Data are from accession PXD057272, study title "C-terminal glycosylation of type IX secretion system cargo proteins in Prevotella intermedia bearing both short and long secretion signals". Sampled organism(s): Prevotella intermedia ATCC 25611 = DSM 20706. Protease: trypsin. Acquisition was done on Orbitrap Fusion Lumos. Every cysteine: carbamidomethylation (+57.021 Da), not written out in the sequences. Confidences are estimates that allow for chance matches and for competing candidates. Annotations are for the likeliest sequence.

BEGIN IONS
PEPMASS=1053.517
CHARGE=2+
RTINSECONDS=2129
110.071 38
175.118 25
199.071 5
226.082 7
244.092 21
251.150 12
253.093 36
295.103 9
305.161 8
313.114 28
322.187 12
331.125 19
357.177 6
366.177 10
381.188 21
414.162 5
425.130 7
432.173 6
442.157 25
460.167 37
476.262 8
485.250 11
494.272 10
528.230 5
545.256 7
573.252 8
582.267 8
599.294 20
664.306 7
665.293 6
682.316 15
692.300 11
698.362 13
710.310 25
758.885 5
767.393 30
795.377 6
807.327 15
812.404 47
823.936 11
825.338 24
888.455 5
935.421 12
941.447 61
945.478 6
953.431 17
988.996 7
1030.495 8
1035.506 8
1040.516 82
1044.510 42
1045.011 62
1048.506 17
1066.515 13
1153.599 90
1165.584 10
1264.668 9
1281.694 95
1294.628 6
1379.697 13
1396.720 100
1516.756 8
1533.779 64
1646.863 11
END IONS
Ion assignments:
110.071 → Imm-H
175.118 → y1
199.071 → b2-H2O
226.082 → NE-H2O internal
244.092 → NE internal
251.150 → LH internal
253.093 → HD internal
305.161 → y2-NH3
313.114 → b3-H2O
322.187 → y2
331.125 → b3
357.177 → NEL internal
366.177 → LHD internal
381.188 → HDK internal
432.173 → a4
442.157 → b4-H2O
460.167 → b4
485.250 → y3
494.272 → LHDK internal
545.256 → a5
573.252 → b5
582.267 → y4-NH3
599.294 → y4
682.316 → a6
692.300 → b6-H2O
698.362 → y5
710.310 → b6
758.885 → y12-NH3++
767.393 → y12++
795.377 → y6-NH3
807.327 → b7-H2O
812.404 → y6
823.936 → y13++
825.338 → b7
888.455 → y14++
935.421 → b8-H2O
941.447 → y7
945.478 → y15++
953.431 → b8
988.996 → y16++
1040.516 → y8
1044.510 → precursor-H2O++
1045.011 → precursor-NH3++
1048.506 → b9-H2O
1066.515 → b9
1153.599 → y9
1165.584 → b10
1264.668 → y10-NH3
1281.694 → y10
1294.628 → b11
1379.697 → y11-NH3
1396.720 → y11
1516.756 → y12-NH3
1533.779 → y12
1646.863 → y13
Candidate: ESNELHDKLVENVNYFR [99%]
Modifications: none; Molecular formula: C92H140N26O31; Calculated mass: 2105.0178 Da; Explained intensity: 95%; Cleavages seen: 16 of 16; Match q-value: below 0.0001; Measured neutral mass: 2105.019 Da